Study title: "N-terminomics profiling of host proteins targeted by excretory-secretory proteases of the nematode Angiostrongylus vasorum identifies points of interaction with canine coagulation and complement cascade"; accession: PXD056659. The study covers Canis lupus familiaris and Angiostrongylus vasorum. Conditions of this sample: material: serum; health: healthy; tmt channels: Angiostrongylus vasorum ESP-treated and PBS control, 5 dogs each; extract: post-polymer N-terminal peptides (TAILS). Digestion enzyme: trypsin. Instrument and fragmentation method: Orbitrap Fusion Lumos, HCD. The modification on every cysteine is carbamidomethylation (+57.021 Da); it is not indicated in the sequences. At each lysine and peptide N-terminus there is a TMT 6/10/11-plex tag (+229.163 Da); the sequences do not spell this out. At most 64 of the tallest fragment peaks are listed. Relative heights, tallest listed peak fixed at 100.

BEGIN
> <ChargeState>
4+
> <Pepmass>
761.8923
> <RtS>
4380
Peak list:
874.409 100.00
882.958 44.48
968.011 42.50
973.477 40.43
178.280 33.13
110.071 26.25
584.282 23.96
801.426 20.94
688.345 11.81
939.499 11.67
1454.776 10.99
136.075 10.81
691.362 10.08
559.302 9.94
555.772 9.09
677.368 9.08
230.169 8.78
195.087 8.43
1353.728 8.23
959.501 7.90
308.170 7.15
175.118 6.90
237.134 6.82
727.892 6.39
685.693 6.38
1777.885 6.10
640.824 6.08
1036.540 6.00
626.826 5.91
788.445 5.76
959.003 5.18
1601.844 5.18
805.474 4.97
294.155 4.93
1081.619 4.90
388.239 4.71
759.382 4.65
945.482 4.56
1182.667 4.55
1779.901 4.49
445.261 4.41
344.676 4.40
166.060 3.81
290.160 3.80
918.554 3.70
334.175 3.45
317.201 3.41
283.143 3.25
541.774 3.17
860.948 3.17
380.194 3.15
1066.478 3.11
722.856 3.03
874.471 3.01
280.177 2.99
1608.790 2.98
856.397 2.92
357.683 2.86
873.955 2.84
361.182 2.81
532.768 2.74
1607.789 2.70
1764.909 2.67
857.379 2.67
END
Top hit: SAGNEADVHGIYFTGNTYLSKGER
Reliability: 99%
Could also be: nothing close
Mods: only the fixed ones
Chemical formula: C128[13C]8H208N34[15N]2O43
Matched intensity: 84%
Order not shown by the fragments: G15-N16, S20-K21, G22-E23
Marked peaks: 110.071 (imm H); 136.075 (imm Y); 175.118 (y1); 195.087 (internal HG); 230.169 (cleaved tag); 237.134 (internal VH); 294.155 (internal VHG); 308.170 (internal HGI); 317.201 (b1); 334.175 (internal GIY); 361.182 (y3); 388.239 (b2); 445.261 (b3); 555.772 (b9++); 559.302 (b4); 584.282 (b10++); 640.824 (b11++); 677.368 (y10++); 688.345 (b5); 691.362 (y16+++); 727.892 (y11++); 759.382 (b6); 788.445 (y5-NH3); 801.426 (y12++); 805.474 (y5); 856.397 (b7-H2O); 857.379 (b7-NH3); 873.955 (y13-H2O++); 874.409 (b7); 882.958 (y13++); 918.554 (y6); 939.499 (y14++); 945.482 (a8); 959.003 (y15-H2O++); 959.501 (y15-NH3++); 968.011 (y15++); 973.477 (b8); 1036.540 (y16++); 1081.619 (y7); 1182.667 (y8); 1353.728 (y10); 1454.776 (y11); 1601.844 (y12); 1764.909 (y13)